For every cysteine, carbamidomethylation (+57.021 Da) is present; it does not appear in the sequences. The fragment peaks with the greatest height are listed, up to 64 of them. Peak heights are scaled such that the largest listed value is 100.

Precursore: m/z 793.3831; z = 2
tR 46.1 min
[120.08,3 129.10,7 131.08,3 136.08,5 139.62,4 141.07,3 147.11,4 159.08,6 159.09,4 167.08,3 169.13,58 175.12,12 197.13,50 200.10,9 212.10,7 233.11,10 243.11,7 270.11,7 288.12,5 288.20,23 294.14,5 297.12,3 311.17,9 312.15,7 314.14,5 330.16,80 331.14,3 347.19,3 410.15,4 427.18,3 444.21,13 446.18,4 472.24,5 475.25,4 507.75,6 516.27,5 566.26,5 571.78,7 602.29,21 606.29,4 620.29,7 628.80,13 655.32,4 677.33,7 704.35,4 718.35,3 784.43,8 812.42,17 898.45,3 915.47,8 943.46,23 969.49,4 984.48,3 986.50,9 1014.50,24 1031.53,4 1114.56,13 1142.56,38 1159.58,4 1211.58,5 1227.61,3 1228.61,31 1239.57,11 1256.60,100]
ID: ASEASRPIMAQNPVD
Probability correct: 0.99
Modified residues: none
Chemical formula: C65H108N20O24S
Mass error: -3.1 ppm
Bonds covered: 11 of 14
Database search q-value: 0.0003
Taxon: Mus musculus
Specificity: one end was not made by the enzyme
Order not fixed by the main ion series: A1-S2, P7-I8, V14-D15
Peaks accounted for:
- y2+, 233.11
- y3+, 330.16
- y4+, 444.21
- y9+, 984.48
- y11+, 1227.61
- b2+, 159.08
- b3+, 288.12
- b5+, 446.18
- b6+, 602.29
- b8+, 812.42
- b9+, 943.46
- b9++, 472.24
- b10+, 1014.50
- b10++, 507.75
- b11+, 1142.56
- b11++, 571.78
- b12+, 1256.60
- b12++, 628.80
- b13++, 677.33
- y3-H2O+, 312.15
- y4-NH3+, 427.18
- b2-H2O+, 141.07
- b3-H2O+, 270.11
- b12-NH3+, 1239.57
- b12-NH3++, 620.29
- b14-NH3++, 718.35
- a2+, 131.08
- a8+, 784.43
- a9+, 915.47
- a10+, 986.50
- a11+, 1114.56
- a12+, 1228.61
- int PV-CO, 169.13
- int PV, 197.13
- int AQ, 200.10
- int NP, 212.10
- int QN, 243.11
- int NPV, 311.17
- int AQN, 314.14
- int MAQ, 331.14
- int PIMAQN, 655.32

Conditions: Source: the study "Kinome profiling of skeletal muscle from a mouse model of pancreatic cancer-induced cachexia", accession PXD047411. Sample: Mus musculus. Sample details: strain: C57BL/6J; material: quadriceps muscle; extract: multiplexed kinase inhibitor bead enrichment. Digestion: trypsin. Instrument: Q Exactive HF (fragmentation by HCD).